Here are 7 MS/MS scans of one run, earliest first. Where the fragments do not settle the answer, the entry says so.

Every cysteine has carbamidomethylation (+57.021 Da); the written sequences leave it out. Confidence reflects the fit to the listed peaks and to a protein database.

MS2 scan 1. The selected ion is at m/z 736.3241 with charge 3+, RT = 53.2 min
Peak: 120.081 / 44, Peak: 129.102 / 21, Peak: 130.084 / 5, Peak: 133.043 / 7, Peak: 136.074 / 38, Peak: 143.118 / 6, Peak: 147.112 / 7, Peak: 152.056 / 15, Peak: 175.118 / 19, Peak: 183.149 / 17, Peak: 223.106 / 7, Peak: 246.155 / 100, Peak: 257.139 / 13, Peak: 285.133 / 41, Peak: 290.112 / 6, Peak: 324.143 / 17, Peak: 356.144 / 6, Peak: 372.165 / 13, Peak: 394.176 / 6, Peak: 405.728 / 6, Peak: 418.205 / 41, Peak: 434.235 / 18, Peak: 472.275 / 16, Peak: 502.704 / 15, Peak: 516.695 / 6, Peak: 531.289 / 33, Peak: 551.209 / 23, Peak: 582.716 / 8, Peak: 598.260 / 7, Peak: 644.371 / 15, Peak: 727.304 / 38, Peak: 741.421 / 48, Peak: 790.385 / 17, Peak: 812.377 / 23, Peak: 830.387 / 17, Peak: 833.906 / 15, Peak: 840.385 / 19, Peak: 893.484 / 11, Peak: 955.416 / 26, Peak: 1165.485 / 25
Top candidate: HFSPEELDENTS[+79.9663]PLLGDAR [95%]
Protein match: Transforming acidic coiled-coil-containing protein 1 (TACC1, O75410) | Organism: Homo sapiens | Measured neutral mass: 2205.950 Da | Order not fixed by the main ion series: H1-F2, P4-E5, E9-S12, G16-D17
Fragment matches:
Peak: 120.081 / 44 imm(F), Peak: 129.102 / 21 n/a, Peak: 130.084 / 5 n/a, Peak: 133.043 / 7 n/a, Peak: 136.074 / 38 n/a, Peak: 143.118 / 6 n/a, Peak: 147.112 / 7 n/a, Peak: 152.056 / 15 n/a, Peak: 175.118 / 19 y1, Peak: 183.149 / 17 n/a, Peak: 223.106 / 7 n/a, Peak: 246.155 / 100 y2, Peak: 257.139 / 13 a2, Peak: 285.133 / 41 b2, Peak: 290.112 / 6 n/a, Peak: 324.143 / 17 n/a, Peak: 356.144 / 6 internal-PEE, Peak: 372.165 / 13 b3, Peak: 394.176 / 6 n/a, Peak: 405.728 / 6 y8-H3PO4(2+), Peak: 418.205 / 41 y4, Peak: 434.235 / 18 n/a, Peak: 472.275 / 16 n/a, Peak: 502.704 / 15 n/a, Peak: 516.695 / 6 n/a, Peak: 531.289 / 33 y5, Peak: 551.209 / 23 n/a, Peak: 582.716 / 8 n/a, Peak: 598.260 / 7 b5, Peak: 644.371 / 15 y6, Peak: 727.304 / 38 b6, Peak: 741.421 / 48 y7, Peak: 790.385 / 17 n/a, Peak: 812.377 / 23 n/a, Peak: 830.387 / 17 n/a, Peak: 833.906 / 15 n/a, Peak: 840.385 / 19 b7, Peak: 893.484 / 11 n/a, Peak: 955.416 / 26 b8, Peak: 1165.485 / 25 n/a

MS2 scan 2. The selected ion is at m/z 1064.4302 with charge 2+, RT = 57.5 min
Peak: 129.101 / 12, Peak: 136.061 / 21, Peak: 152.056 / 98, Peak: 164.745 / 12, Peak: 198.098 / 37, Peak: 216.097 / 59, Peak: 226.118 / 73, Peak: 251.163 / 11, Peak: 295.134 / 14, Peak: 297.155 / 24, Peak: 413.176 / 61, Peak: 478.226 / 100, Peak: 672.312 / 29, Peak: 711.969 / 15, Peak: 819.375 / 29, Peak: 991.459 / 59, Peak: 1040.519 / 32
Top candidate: NTNT[+79.9663]PNNWDTAFGHPQAY [90%]
Protein match: Sorting nexin-9 (SNX9, Q9Y5X1) | Organism: Homo sapiens | Measured neutral mass: 2126.846 Da | Order not fixed by the main ion series: N1-T2, N3-D9, T10-A11, G13-H14, P15-Y18
Fragment matches:
Peak: 129.101 / 12 n/a, Peak: 136.061 / 21 n/a, Peak: 152.056 / 98 n/a, Peak: 164.745 / 12 n/a, Peak: 198.098 / 37 n/a, Peak: 216.097 / 59 b2, Peak: 226.118 / 73 internal-PQ, Peak: 251.163 / 11 n/a, Peak: 295.134 / 14 n/a, Peak: 297.155 / 24 internal-PQA, Peak: 413.176 / 61 b4-H3PO4, Peak: 478.226 / 100 y4, Peak: 672.312 / 29 y6, Peak: 711.969 / 15 n/a, Peak: 819.375 / 29 y7, Peak: 991.459 / 59 y9, Peak: 1040.519 / 32 n/a

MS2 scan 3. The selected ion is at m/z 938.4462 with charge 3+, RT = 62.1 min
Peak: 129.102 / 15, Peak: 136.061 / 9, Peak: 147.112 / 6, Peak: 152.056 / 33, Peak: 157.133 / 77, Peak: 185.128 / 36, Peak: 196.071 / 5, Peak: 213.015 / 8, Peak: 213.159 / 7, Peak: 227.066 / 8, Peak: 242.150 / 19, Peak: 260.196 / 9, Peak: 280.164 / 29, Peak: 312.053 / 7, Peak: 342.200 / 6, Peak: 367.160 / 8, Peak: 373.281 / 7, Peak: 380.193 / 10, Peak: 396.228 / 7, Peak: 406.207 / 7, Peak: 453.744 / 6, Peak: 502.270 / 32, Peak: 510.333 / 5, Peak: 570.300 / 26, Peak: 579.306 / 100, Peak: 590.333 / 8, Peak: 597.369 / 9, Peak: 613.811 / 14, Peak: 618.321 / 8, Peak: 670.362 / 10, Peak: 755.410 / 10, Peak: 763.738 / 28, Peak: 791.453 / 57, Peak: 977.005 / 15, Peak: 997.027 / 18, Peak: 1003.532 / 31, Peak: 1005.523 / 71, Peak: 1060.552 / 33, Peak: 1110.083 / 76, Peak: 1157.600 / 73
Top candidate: AIGSS[+79.9663]PLGS[+79.9663]GEGLLGLSPGPN[+0.9840]GHSHLLK [85%]
Protein match: Ribonucleoprotein PTB-binding 1 (RAVER1, Q8IY67) | Organism: Homo sapiens | Measured neutral mass: 2812.317 Da | Order not fixed by the main ion series: A1-I2, S4-S17, G22-H23
Fragment matches:
Peak: 129.102 / 15 y1-H2O, Peak: 136.061 / 9 n/a, Peak: 147.112 / 6 y1, Peak: 152.056 / 33 n/a, Peak: 157.133 / 77 a2, Peak: 185.128 / 36 b2, Peak: 196.071 / 5 n/a, Peak: 213.015 / 8 n/a, Peak: 213.159 / 7 n/a, Peak: 227.066 / 8 n/a, Peak: 242.150 / 19 b3, Peak: 260.196 / 9 y2, Peak: 280.164 / 29 n/a, Peak: 312.053 / 7 n/a, Peak: 342.200 / 6 n/a, Peak: 367.160 / 8 internal-PGPN[+0.9840], Peak: 373.281 / 7 y3, Peak: 380.193 / 10 n/a, Peak: 396.228 / 7 y7(2+), Peak: 406.207 / 7 n/a, Peak: 453.744 / 6 y8(2+), Peak: 502.270 / 32 y9(2+), Peak: 510.333 / 5 y4, Peak: 570.300 / 26 y11-H2O(2+), Peak: 579.306 / 100 y11(2+), Peak: 590.333 / 8 n/a, Peak: 597.369 / 9 y5, Peak: 613.811 / 14 y12-H2O(2+), Peak: 618.321 / 8 n/a, Peak: 670.362 / 10 y13-H2O(2+), Peak: 755.410 / 10 y15-H2O(2+), Peak: 763.738 / 28 n/a, Peak: 791.453 / 57 y7, Peak: 977.005 / 15 y20-H3PO4(2+), Peak: 997.027 / 18 n/a, Peak: 1003.532 / 31 y9, Peak: 1005.523 / 71 y21-H3PO4(2+), Peak: 1060.552 / 33 y10, Peak: 1110.083 / 76 n/a, Peak: 1157.600 / 73 y11

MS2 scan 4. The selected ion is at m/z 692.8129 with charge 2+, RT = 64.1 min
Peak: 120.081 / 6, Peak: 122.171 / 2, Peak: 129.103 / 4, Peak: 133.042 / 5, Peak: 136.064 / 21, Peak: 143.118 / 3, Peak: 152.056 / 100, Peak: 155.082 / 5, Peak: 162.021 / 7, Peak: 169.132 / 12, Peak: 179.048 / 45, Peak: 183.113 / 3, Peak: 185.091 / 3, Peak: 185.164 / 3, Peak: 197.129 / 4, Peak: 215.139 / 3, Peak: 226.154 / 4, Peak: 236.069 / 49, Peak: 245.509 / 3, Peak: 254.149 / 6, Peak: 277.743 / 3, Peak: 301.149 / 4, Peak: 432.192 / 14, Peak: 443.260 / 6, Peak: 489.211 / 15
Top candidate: VPTIS[+79.9663]INKTDGC [20%]; VPT[+79.9663]ISINKTDGC [10%]
Too few site-determining ions to place the modification firmly.
Measured neutral mass: 1383.611 Da
Fragment matches (top candidate):
Peak: 120.081 / 6 n/a, Peak: 122.171 / 2 n/a, Peak: 129.103 / 4 n/a, Peak: 133.042 / 5 imm(C(cam)), Peak: 136.064 / 21 n/a, Peak: 143.118 / 3 n/a, Peak: 152.056 / 100 n/a, Peak: 155.082 / 5 n/a, Peak: 162.021 / 7 n/a, Peak: 169.132 / 12 a2, Peak: 179.048 / 45 y1, Peak: 183.113 / 3 n/a, Peak: 185.091 / 3 n/a, Peak: 185.164 / 3 n/a, Peak: 197.129 / 4 b2, Peak: 215.139 / 3 n/a, Peak: 226.154 / 4 n/a, Peak: 236.069 / 49 y2, Peak: 245.509 / 3 n/a, Peak: 254.149 / 6 n/a, Peak: 277.743 / 3 n/a, Peak: 301.149 / 4 n/a, Peak: 432.192 / 14 n/a, Peak: 443.260 / 6 n/a, Peak: 489.211 / 15 n/a

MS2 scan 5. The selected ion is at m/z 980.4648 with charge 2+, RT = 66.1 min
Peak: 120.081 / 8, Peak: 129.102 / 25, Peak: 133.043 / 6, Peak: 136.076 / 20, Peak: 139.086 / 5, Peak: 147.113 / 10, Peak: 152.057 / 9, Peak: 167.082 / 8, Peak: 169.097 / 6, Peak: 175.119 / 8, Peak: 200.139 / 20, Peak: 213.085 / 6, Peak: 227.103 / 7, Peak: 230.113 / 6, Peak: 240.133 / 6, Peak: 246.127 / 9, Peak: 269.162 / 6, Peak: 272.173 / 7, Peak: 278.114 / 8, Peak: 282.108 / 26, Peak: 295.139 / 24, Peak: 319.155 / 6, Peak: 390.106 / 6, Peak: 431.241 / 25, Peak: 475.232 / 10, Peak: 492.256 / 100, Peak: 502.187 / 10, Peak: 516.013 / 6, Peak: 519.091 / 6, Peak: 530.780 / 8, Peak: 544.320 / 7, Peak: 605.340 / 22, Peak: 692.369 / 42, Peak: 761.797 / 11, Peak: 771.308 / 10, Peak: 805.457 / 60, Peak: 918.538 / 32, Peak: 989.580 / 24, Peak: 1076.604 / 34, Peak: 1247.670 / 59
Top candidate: LGS[+79.9663]PDYGNSALLSLPGYR [95%]; LGSPDY[+79.9663]GNSALLSLPGYR [5%]
Too few site-determining ions to place the modification firmly.
Protein match: Nuclear mitotic apparatus protein 1 (NUMA1, Q14980) | Organism: Homo sapiens | Measured neutral mass: 1958.915 Da | Order not fixed by the main ion series: L1-Y6, G7-N8, P15-Y17
Fragment matches (top candidate):
Peak: 120.081 / 8 n/a, Peak: 129.102 / 25 n/a, Peak: 133.043 / 6 n/a, Peak: 136.076 / 20 imm(Y), Peak: 139.086 / 5 n/a, Peak: 147.113 / 10 n/a, Peak: 152.057 / 9 n/a, Peak: 167.082 / 8 n/a, Peak: 169.097 / 6 n/a, Peak: 175.119 / 8 y1, Peak: 200.139 / 20 n/a, Peak: 213.085 / 6 internal-PD, Peak: 227.103 / 7 n/a, Peak: 230.113 / 6 n/a, Peak: 240.133 / 6 b3-H3PO4, Peak: 246.127 / 9 n/a, Peak: 269.162 / 6 n/a, Peak: 272.173 / 7 n/a, Peak: 278.114 / 8 n/a, Peak: 282.108 / 26 n/a, Peak: 295.139 / 24 n/a, Peak: 319.155 / 6 n/a, Peak: 390.106 / 6 n/a, Peak: 431.241 / 25 n/a, Peak: 475.232 / 10 y4-NH3, Peak: 492.256 / 100 y4, Peak: 502.187 / 10 n/a, Peak: 516.013 / 6 n/a, Peak: 519.091 / 6 n/a, Peak: 530.780 / 8 n/a, Peak: 544.320 / 7 n/a, Peak: 605.340 / 22 y5, Peak: 692.369 / 42 y6, Peak: 761.797 / 11 n/a, Peak: 771.308 / 10 n/a, Peak: 805.457 / 60 y7, Peak: 918.538 / 32 y8, Peak: 989.580 / 24 y9, Peak: 1076.604 / 34 y10, Peak: 1247.670 / 59 y12

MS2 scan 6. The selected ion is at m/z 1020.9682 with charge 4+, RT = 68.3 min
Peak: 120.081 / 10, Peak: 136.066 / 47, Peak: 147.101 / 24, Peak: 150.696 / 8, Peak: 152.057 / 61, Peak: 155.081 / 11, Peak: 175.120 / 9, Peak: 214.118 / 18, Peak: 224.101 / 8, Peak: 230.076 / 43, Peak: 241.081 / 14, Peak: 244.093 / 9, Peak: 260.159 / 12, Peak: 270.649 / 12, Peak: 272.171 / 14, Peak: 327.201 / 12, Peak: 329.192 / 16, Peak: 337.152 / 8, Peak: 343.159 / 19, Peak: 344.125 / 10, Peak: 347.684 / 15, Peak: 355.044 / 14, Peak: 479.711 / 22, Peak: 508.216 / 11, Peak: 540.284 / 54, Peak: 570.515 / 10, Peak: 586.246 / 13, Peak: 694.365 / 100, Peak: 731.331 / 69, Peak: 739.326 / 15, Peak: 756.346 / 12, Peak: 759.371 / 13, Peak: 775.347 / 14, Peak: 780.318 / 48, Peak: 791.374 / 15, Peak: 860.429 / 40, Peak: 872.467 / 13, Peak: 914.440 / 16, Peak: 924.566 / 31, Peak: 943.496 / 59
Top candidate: NDINEAVALLTNERPGLDYGGYEPM[+15.9949]DSGGGPS[+79.9663]PGPGGGPR at M+1 [60%]; NDINEAVALLTNERP[+15.9949]GLDYGGYEPMDSGGGPS[+79.9663]PGPGGGPR at M+1 [25%]; NDINEAVALLTN[+0.9840]ERPGLDYGGYEPM[+15.9949]DSGGGPS[+79.9663]PGPGGGPR [5%]
Protein match: Ubiquitin carboxyl-terminal hydrolase 24 (USP24, Q9UPU5) | Organism: Homo sapiens | Measured neutral mass: 4079.844 Da (M+1 peak)
Fragment matches (top candidate):
Peak: 120.081 / 10 n/a, Peak: 136.066 / 47 n/a, Peak: 147.101 / 24 n/a, Peak: 150.696 / 8 n/a, Peak: 152.057 / 61 n/a, Peak: 155.081 / 11 internal-PG, Peak: 175.120 / 9 y1, Peak: 214.118 / 18 n/a, Peak: 224.101 / 8 n/a, Peak: 230.076 / 43 b2, Peak: 241.081 / 14 n/a, Peak: 244.093 / 9 internal-NE, Peak: 260.159 / 12 n/a, Peak: 270.649 / 12 y6(2+), Peak: 272.171 / 14 y2, Peak: 327.201 / 12 n/a, Peak: 329.192 / 16 y3, Peak: 337.152 / 8 n/a, Peak: 343.159 / 19 b3, Peak: 344.125 / 10 n/a, Peak: 347.684 / 15 y8(2+), Peak: 355.044 / 14 n/a, Peak: 479.711 / 22 y10(2+), Peak: 508.216 / 11 y11(2+), Peak: 540.284 / 54 y6, Peak: 570.515 / 10 n/a, Peak: 586.246 / 13 b5, Peak: 694.365 / 100 y8, Peak: 731.331 / 69 n/a, Peak: 739.326 / 15 b7-NH3, Peak: 756.346 / 12 b7, Peak: 759.371 / 13 n/a, Peak: 775.347 / 14 n/a, Peak: 780.318 / 48 n/a, Peak: 791.374 / 15 n/a, Peak: 860.429 / 40 y10-H3PO4, Peak: 872.467 / 13 n/a, Peak: 914.440 / 16 n/a, Peak: 924.566 / 31 n/a, Peak: 943.496 / 59 n/a

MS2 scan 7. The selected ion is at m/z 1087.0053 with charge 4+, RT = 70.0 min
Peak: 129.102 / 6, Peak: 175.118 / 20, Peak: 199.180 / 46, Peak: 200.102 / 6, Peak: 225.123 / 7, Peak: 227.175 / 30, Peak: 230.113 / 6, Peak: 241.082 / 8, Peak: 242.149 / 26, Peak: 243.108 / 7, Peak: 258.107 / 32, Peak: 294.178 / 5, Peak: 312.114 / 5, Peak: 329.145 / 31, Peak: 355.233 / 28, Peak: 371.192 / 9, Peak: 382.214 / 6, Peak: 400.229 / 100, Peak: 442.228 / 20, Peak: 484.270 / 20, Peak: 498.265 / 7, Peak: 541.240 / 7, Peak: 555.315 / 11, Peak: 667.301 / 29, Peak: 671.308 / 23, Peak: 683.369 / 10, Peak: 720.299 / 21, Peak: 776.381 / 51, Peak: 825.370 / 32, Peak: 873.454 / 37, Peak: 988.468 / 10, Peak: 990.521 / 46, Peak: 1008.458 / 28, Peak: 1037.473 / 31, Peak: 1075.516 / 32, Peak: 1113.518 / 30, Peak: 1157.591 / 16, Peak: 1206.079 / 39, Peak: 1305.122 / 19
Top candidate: ILQEAQNLMALTNVDT[+79.9663]PLKGGLNT[+79.9663]PLHESDFSGVT[+79.9663]PQR [40%]; ILQEAQNLMALTNVDT[+79.9663]PLKGGLNT[+79.9663]PLHESDFS[+79.9663]GVTPQR [20%]; ILQEAQNLMALT[+79.9663]NVDTPLKGGLNT[+79.9663]PLHESDFSGVT[+79.9663]PQR [10%]; ILQEAQNLMALT[+79.9663]NVDT[+79.9663]PLKGGLNTPLHESDFSGVT[+79.9663]PQR [5%]
Too few site-determining ions to place the modification firmly.
Measured neutral mass: 4343.992 Da
Fragment matches (top candidate):
Peak: 129.102 / 6 n/a, Peak: 175.118 / 20 y1, Peak: 199.180 / 46 a2, Peak: 200.102 / 6 internal-AQ, Peak: 225.123 / 7 n/a, Peak: 227.175 / 30 b2, Peak: 230.113 / 6 internal-QE-CO, Peak: 241.082 / 8 n/a, Peak: 242.149 / 26 internal-LQ, Peak: 243.108 / 7 internal-QN, Peak: 258.107 / 32 internal-QE, Peak: 294.178 / 5 n/a, Peak: 312.114 / 5 n/a, Peak: 329.145 / 31 internal-QEA, Peak: 355.233 / 28 b3, Peak: 371.192 / 9 internal-LQE, Peak: 382.214 / 6 n/a, Peak: 400.229 / 100 y3, Peak: 442.228 / 20 internal-LQEA, Peak: 484.270 / 20 b4, Peak: 498.265 / 7 n/a, Peak: 541.240 / 7 n/a, Peak: 555.315 / 11 b5, Peak: 667.301 / 29 n/a, Peak: 671.308 / 23 y12-H3PO4(2+), Peak: 683.369 / 10 b6, Peak: 720.299 / 21 y12(2+), Peak: 776.381 / 51 y14-H3PO4(2+), Peak: 825.370 / 32 y14(2+), Peak: 873.454 / 37 y8-H3PO4, Peak: 988.468 / 10 n/a, Peak: 990.521 / 46 n/a, Peak: 1008.458 / 28 n/a, Peak: 1037.473 / 31 y19-H3PO4(2+), Peak: 1075.516 / 32 y10-H3PO4, Peak: 1113.518 / 30 n/a, Peak: 1157.591 / 16 n/a, Peak: 1206.079 / 39 n/a, Peak: 1305.122 / 19 n/a

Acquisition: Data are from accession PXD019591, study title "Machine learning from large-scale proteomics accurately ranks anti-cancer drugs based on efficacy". Taxonomy: Homo sapiens. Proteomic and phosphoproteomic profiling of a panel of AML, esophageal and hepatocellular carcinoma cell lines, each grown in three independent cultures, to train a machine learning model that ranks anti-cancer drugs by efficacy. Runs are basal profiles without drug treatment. Sample conditions: material: cancer cell line. Proteolysis: trypsin. Analysis was carried out on Q Exactive Plus.